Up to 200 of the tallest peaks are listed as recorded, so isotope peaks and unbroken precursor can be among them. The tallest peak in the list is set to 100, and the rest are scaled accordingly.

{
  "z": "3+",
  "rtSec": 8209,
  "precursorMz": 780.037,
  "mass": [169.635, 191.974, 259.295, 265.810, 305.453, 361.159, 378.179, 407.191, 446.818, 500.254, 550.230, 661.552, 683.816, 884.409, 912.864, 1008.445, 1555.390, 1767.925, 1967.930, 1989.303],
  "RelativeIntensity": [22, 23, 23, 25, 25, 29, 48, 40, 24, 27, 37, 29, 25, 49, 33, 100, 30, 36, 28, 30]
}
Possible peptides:
1) TPANSAEAAALFSVPDFVGDAC[+57.0215]K (60%)
2) anything else (40%)
Fragment assignments: 361.159 y3-NH3, 378.179 y3, 550.230 y5, 884.409 b10, 1008.445 y9

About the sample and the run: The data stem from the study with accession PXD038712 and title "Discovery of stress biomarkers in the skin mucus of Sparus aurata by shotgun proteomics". The specimen is from Sparus aurata. Recorded for this sample: material: skin mucus; treatment: hypoxia. The proteins were cleaved with trypsin. Instrument used: Q Exactive.